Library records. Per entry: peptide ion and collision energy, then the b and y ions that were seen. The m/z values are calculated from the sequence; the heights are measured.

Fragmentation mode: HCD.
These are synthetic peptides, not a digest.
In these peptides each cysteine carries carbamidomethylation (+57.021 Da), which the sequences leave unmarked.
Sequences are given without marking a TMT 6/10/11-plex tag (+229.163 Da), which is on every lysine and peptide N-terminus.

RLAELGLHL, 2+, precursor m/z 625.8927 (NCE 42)
132.102=0.01 (y1)
269.161=1.00 (y2)
350.221=0.17 (b4(2+))
382.245=0.03 (y3)
386.271=0.18 (b1)
406.763=0.06 (b5(2+))
435.274=0.49 (b6(2+))
439.266=0.03 (y4)
491.816=0.14 (b7(2+))
499.355=0.03 (b2)
552.350=0.02 (y5)
560.345=0.08 (b8(2+))
570.393=0.06 (b3)
699.435=0.27 (b4)
812.519=0.09 (b5)
869.541=0.75 (b6)
982.625=0.30 (b7)

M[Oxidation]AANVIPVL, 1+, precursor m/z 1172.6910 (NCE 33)
328.223=0.07 (y3)
377.206=0.11 (b1)
441.307=0.03 (y4)
448.243=0.10 (b2)
519.280=0.14 (b3)
633.323=0.50 (b4)
732.391=1.00 (b5)
845.475=0.85 (b6)
942.528=0.01 (b7)
1041.596=0.04 (b8)

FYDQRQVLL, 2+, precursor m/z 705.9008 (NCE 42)
132.102=0.03 (y1)
245.186=0.07 (y2)
377.239=0.38 (b1)
470.248=0.27 (b5(2+))
534.277=0.10 (b6(2+))
540.302=0.30 (b2)
583.811=0.06 (b7(2+))
628.414=0.07 (y5)
640.353=0.03 (b8(2+))
655.329=1.00 (b3)
756.473=0.74 (y6)
783.387=0.17 (b4)
871.500=0.03 (y7)
939.489=0.04 (b5)
1034.563=0.06 (y8)

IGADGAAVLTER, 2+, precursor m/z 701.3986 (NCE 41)
175.119=0.28 (y1)
343.254=0.53 (b1)
400.276=0.40 (b2)
405.209=0.09 (y3)
471.313=0.16 (b3)
518.293=0.10 (y4)
586.340=0.69 (b4)
643.361=0.29 (b5)
688.399=0.06 (y6)
714.398=0.62 (b6)
759.436=0.06 (y7)
785.435=1.00 (b7)
816.457=0.94 (y8)
884.504=0.41 (b8)
931.484=0.06 (y9)
997.588=0.09 (b9)
1002.521=0.08 (y10)
1059.543=0.32 (y11)
1098.636=0.05 (b10)

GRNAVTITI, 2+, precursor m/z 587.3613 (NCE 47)
132.102=0.47 (y1)
233.150=0.79 (y2)
287.192=0.09 (b1)
314.690=1.00 (b4(2+))
364.224=0.60 (b5(2+))
414.748=0.94 (b6(2+))
443.293=0.21 (b2)
471.290=0.11 (b7(2+))
521.814=0.04 (b8(2+))
557.336=0.19 (b3)
628.373=0.36 (b4)
727.441=0.26 (b5)
828.489=0.30 (b6)
941.573=0.04 (b7)

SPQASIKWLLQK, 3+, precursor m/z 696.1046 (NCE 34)
317.202=1.00 (b1)
376.276=0.38 (y1)
504.334=0.41 (y2)
542.314=0.08 (b3)
585.866=0.68 (b7(2+))
613.351=0.09 (b4)
617.418=0.47 (y3)
637.423=0.25 (y6(2+))
678.906=0.53 (b8(2+))
693.966=0.12 (y7(2+))
700.383=0.10 (b5)
730.502=0.27 (y4)
735.448=0.62 (b9(2+))
737.482=0.17 (y8(2+))
773.000=0.13 (y9(2+))
791.990=0.30 (b10(2+))
813.467=0.06 (b6)
837.029=0.04 (y10(2+))
856.019=0.18 (b11(2+))
885.556=0.89 (y11(2+))
916.582=0.18 (y5)
1273.840=0.02 (y6)

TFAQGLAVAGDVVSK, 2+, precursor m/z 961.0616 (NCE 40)
331.218=0.72 (b1)
376.276=1.00 (y1)
463.308=0.80 (y2)
478.286=0.78 (b2)
549.323=0.53 (b3)
562.376=0.37 (y3)
661.445=0.38 (y4)
677.382=0.50 (b4)
734.403=0.68 (b5)
776.472=0.13 (y5)
833.493=0.31 (y6)
847.488=0.62 (b6)
904.530=0.36 (y7)
918.525=0.65 (b7)
1003.599=0.15 (y8)
1017.593=0.31 (b8)
1074.636=0.15 (y9)
1088.630=0.12 (b9)
1187.720=0.06 (y10)
1244.741=0.12 (y11)
1260.679=0.24 (b11)

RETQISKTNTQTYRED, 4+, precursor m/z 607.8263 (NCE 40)
134.045=0.23 (y1)
193.639=0.24 (b1(2+))
258.161=0.30 (b2(2+))
308.684=0.20 (b3(2+))
372.714=0.58 (b4(2+))
386.271=0.11 (b1)
419.188=0.21 (y3)
429.256=0.19 (b5(2+))
434.603=0.18 (b7(3+))
468.285=0.29 (b8(3+))
472.772=0.30 (b6(2+))
506.300=0.73 (b9(3+))
515.314=0.08 (b2)
539.982=0.52 (b10(3+))
564.252=0.06 (y9(2+))
582.252=0.52 (y4)
582.669=0.86 (b11(3+))
616.362=0.91 (b3)
651.401=0.09 (b7(2+))
670.706=0.14 (b13(3+))
683.299=1.00 (y5)
742.881=0.23 (y10(2+))
744.420=0.27 (b4)
786.397=0.65 (y11(2+))
809.470=0.13 (b10(2+))
811.358=0.56 (y6)
842.939=0.33 (y12(2+))
857.504=0.08 (b5)
873.499=0.14 (b11(2+))
906.968=0.10 (y13(2+))
912.406=0.49 (y7)
957.492=0.12 (y14(2+))
1026.449=0.35 (y8)
1127.496=0.25 (y9)

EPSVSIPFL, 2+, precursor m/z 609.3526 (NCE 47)
132.102=0.03 (y1)
279.170=0.36 (y2)
359.213=1.00 (b1)
376.223=0.09 (y3)
456.266=0.09 (b2)
543.298=0.49 (b3)
642.366=0.39 (b4)
729.398=0.48 (b5)
842.482=0.03 (b6)

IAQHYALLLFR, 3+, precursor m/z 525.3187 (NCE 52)
175.119=0.35 (y1)
322.187=0.09 (y2)
340.208=0.13 (b4(2+))
343.254=0.77 (b1)
414.291=1.00 (b2)
421.740=0.03 (b5(2+))
435.271=0.06 (y3)
457.258=0.02 (b6(2+))
542.350=0.77 (b3)
548.355=0.06 (y4)
661.440=0.05 (y5)
679.409=0.06 (b4)
732.477=0.09 (y6)
895.540=0.03 (y7)

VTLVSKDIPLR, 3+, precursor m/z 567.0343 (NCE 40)
175.119=0.37 (y1)
329.239=0.20 (b1)
385.256=0.14 (y3)
430.286=0.12 (b2)
485.816=0.02 (y6(2+))
498.340=0.70 (y4)
529.332=0.02 (y7(2+))
543.370=0.16 (b3)
543.868=0.04 (b6(2+))
578.866=0.04 (y8(2+))
601.381=1.00 (b7(2+))
613.367=0.03 (y5)
635.408=0.05 (y9(2+))
642.439=0.09 (b4)
657.924=0.22 (b8(2+))
685.932=0.14 (y10(2+))
706.450=0.05 (b9(2+))
729.471=0.04 (b5)
762.992=0.13 (b10(2+))
1057.657=0.03 (y7)
1156.725=0.03 (y8)

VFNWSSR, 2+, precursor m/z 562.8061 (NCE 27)
175.119=1.00 (y1)
262.151=0.13 (y2)
329.239=0.78 (b1)
349.183=0.09 (y3)
476.307=0.23 (b2)
535.262=0.08 (y4)
590.350=0.60 (b3)
649.305=0.13 (y5)
776.429=0.29 (b4)
796.374=0.54 (y6)
863.461=0.31 (b5)
950.493=0.21 (b6)

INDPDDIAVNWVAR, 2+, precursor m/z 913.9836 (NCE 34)
175.119=0.12 (y1)
246.156=0.04 (y2)
343.254=0.23 (b1)
457.297=0.14 (b2)
531.304=0.02 (y4)
572.324=1.00 (b3)
628.325=0.04 (y11(2+))
645.347=0.03 (y5)
744.415=0.03 (y6)
784.404=0.10 (b5)
815.452=0.04 (y7)
899.431=0.20 (b6)
928.536=0.25 (y8)
1043.563=0.15 (y9)
1083.552=0.05 (b8)
1255.643=0.64 (y11)
1296.663=0.04 (b10)
1370.670=0.03 (y12)
1484.713=0.07 (y13)
1652.848=0.03 (b13)

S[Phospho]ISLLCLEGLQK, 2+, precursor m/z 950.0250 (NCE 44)
376.276=1.00 (y1)
397.169=0.38 (b1)
504.334=0.60 (y2)
617.418=0.16 (y3)
674.440=0.53 (y4)
710.369=0.04 (b4)
803.482=0.20 (y5)
823.453=0.03 (b5)
916.567=0.15 (y6)
1076.597=0.15 (y7)
1189.681=0.07 (y8)
1302.765=0.03 (y9)